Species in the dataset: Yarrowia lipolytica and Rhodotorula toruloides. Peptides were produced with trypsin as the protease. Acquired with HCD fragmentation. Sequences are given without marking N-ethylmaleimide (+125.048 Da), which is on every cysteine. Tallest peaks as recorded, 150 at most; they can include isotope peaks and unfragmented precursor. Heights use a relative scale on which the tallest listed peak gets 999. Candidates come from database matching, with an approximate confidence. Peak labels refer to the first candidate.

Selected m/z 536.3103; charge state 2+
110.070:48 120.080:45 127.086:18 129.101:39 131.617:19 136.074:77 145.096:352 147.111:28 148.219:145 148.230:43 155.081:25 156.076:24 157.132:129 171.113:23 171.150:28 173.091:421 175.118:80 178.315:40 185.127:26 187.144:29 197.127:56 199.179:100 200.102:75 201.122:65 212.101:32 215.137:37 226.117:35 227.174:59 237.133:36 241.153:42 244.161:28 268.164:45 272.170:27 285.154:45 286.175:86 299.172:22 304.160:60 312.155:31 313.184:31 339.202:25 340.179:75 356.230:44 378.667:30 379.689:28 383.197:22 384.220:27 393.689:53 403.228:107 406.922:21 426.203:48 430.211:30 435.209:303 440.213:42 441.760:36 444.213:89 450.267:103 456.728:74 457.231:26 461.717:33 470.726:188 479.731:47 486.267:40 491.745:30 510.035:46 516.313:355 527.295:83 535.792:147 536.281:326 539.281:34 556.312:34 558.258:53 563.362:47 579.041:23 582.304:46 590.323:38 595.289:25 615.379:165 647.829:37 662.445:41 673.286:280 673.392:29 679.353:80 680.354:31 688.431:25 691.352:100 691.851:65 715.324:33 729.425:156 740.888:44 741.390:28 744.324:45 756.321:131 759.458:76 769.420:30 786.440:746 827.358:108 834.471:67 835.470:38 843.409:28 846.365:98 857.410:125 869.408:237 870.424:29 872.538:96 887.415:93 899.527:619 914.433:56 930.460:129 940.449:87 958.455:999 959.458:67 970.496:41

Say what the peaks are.
175.118 y1, 304.160 y2, 403.228 y3, 516.313 y4, 615.379 y5, 729.425 y6, 786.440 y7, 899.527 y8, 450.267 y8++, 173.091 b2, 286.175 b3, 556.312 b6, 769.420 y7-NH3, 441.760 y8-NH3++, 155.081 b2-H2O, 268.164 b3-H2O, 440.213 b5-NH3, 539.281 b6-NH3, 145.096 a2, 285.154 int. LGN, 384.220 int. LGNV

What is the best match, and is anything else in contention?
{"TALGNVLVER": 0.99}